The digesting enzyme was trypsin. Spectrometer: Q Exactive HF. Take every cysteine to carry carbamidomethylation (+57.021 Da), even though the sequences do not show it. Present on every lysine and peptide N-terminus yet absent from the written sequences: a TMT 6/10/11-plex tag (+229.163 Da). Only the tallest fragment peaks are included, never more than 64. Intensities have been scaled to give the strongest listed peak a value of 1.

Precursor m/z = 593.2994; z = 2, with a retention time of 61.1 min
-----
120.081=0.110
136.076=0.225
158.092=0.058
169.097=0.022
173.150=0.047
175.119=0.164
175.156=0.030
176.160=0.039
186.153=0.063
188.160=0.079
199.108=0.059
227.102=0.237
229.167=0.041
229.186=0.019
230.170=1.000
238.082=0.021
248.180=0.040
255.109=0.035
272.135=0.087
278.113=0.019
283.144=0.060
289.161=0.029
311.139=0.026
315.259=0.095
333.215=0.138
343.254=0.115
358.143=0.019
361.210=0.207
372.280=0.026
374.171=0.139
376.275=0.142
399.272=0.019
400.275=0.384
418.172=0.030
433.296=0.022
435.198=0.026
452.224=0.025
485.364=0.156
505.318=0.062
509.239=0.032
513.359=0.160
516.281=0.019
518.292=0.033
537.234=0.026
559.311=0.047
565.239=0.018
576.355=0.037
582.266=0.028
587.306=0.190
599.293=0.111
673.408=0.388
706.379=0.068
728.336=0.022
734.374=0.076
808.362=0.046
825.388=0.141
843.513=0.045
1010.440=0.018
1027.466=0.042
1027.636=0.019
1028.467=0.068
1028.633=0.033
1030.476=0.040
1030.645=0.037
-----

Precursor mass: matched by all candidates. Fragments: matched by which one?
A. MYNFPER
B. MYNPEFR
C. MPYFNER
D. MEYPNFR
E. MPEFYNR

E, i.e. MPEFYNR.

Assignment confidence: 99%
What each peak is: tag ion at 230.170, immonium Y at 136.076, b1 at 361.210, b3 at 587.306, y1 at 175.119, y6 at 825.388, internal PEF at 374.171, a1 at 333.215, y4 at 599.293, immonium F at 120.081, y2-17 at 272.135, b4 at 734.374, a4 at 706.379, y1-17 at 158.092, a3 at 559.311, y6-17 at 808.362, y2 at 289.161, y4-17 at 582.266, y3-17 at 435.198, internal PEFY at 537.234, y3 at 452.224, y5 at 728.336
Likely co-fragmented peptide: LGIPAEK (2+), giving y1 at 376.275, b2 at 400.275, y2 at 505.318, b3 at 513.359, y3 at 576.355, y4 at 673.408, y6 at 843.513